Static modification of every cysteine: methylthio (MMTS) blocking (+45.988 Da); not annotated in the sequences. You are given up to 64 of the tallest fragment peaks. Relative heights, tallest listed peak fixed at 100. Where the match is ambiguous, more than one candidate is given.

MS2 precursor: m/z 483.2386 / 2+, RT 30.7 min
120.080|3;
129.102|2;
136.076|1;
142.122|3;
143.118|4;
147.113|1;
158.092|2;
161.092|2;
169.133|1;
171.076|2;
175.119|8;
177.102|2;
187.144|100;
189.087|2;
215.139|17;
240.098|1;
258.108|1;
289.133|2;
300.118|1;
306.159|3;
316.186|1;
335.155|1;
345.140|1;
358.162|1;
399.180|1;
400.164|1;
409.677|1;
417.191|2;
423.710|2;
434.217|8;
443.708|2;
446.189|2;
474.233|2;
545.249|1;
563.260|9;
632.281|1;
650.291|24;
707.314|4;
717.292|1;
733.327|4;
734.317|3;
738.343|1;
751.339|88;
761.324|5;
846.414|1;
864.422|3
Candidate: TLTSEQMR (0.99)
Modified residues: none | Chemical formula: C38H68N12O15S | Mass error: -2.2 ppm | Intensity explained: 88% | Source protein: Uncharacterized protein (Mp_1g11000, A0AAF6ANV0) | Location: 683-690 | Neutral mass: 964.463 Da | Order not fixed by the main ion series: none
Peak annotations: y1-NH3 at 158.092, internal TS-CO at 161.092, internal TS-H2O at 171.076, y1 at 175.119, a2 at 187.144, internal TS at 189.087, b2 at 215.139, internal EQ-H2O at 240.098, internal EQ at 258.108, y2-NH3 at 289.133, y2 at 306.159, b3 at 316.186, internal SEQ at 345.140, y3-NH3 at 417.191, y7-H2O++ at 423.710, y3 at 434.217, internal TSEQ at 446.189, prec-H2O++ at 474.233, y4-H2O at 545.249, y4 at 563.260, y5-H2O at 632.281, y5 at 650.291, y6-H2O at 733.327, y6-NH3 at 734.317, y6 at 751.339, y7-H2O at 846.414, y7 at 864.422

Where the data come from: The sample was taken from Marchantia polymorpha. The peptides result from digestion with trypsin. The spectra come from Orbitrap Exploris 480, and fragmentation was by HCD.